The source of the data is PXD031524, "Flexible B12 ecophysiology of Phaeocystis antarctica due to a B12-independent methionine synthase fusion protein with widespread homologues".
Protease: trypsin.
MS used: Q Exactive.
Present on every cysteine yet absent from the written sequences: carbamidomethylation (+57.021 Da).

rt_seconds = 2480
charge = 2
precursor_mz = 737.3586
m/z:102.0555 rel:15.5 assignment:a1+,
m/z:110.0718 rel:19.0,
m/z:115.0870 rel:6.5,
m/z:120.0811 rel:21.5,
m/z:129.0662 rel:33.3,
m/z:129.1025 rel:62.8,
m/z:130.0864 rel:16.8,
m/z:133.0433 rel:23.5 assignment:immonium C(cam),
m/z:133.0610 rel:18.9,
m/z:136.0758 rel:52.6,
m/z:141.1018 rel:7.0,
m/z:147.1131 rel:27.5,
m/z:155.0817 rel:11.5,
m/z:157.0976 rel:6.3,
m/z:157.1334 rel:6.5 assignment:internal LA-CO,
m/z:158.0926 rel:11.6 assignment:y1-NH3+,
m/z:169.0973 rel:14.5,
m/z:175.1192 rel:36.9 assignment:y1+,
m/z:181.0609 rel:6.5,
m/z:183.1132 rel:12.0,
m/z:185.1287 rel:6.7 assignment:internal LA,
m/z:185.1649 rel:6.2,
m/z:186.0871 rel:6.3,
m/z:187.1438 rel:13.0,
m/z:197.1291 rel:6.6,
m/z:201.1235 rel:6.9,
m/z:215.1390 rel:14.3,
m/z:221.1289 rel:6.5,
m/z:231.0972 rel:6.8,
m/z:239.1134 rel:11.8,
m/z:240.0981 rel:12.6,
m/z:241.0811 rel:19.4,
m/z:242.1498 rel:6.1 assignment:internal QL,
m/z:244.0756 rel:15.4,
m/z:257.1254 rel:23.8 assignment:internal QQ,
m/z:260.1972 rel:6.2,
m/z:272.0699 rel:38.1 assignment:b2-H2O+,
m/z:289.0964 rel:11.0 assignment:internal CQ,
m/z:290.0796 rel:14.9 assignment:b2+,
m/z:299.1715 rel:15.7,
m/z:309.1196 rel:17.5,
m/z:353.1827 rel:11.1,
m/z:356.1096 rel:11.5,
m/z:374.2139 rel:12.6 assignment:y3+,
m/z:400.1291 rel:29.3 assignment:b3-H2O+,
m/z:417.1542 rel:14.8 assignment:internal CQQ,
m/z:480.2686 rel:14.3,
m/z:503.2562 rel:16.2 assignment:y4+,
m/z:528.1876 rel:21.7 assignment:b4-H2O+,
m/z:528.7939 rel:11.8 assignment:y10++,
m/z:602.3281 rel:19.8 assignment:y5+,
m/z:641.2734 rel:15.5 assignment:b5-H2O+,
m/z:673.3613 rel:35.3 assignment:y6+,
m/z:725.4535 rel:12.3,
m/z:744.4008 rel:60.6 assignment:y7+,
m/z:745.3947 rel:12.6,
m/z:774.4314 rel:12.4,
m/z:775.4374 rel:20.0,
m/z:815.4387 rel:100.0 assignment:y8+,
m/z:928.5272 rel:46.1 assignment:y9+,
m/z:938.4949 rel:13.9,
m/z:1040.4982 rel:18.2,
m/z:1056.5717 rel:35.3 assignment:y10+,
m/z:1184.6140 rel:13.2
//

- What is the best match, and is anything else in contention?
  ECQQLAAAVEQAR
Conf.: confident, 99%
Not ruled out: none found

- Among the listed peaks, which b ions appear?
  b2.

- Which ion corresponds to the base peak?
  The annotation at m/z 815.4387 is y8+, which stands for the last 8 residues (AAAVEQAR), charge 1+.

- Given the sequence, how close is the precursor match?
  m/z (calc) = 737.3594; error = -1.0 ppm.